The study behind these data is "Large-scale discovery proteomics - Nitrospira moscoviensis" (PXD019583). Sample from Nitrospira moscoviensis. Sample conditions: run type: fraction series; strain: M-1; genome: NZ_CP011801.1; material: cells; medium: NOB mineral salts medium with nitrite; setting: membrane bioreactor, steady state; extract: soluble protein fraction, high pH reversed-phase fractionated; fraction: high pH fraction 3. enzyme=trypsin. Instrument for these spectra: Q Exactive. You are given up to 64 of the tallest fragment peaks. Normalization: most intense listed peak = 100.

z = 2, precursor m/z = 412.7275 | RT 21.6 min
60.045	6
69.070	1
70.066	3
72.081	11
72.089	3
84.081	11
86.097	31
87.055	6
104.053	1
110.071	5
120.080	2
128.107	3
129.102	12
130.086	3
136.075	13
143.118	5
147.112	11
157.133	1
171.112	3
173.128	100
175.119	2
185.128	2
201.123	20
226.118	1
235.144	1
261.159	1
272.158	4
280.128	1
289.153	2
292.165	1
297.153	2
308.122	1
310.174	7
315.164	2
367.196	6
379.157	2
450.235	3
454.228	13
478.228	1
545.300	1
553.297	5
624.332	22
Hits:
  SLAVSGYK | 99%
Molecular formula: C37H61N9O12; Monoisotopic mass: 823.4440 Da; Precursor mass error: -4.3 ppm; Bond coverage: 6 of 7; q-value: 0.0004; Protein: Uncharacterized protein (NITMOv2_3355, A0A0K2GGJ7); Location: 56-63; Neutral mass: 823.440 Da
Assigned peaks:
ion	m/z
a2	173.13
imm. L/I	86.10
y6	624.33
b2	201.12
y4	454.23
imm. Y	136.08
y1-18	129.10
imm. K-17	84.08
imm. V	72.08
y1	147.11
y2	310.17
y3	367.20
a1	60.05
y5	553.30
internal AV-28	143.12
b3	272.16
y1-17	130.09
internal AV	171.11
internal AVSG	315.16
internal LA	185.13
y2-18	292.17
internal LA-28	157.13
internal SGY	308.12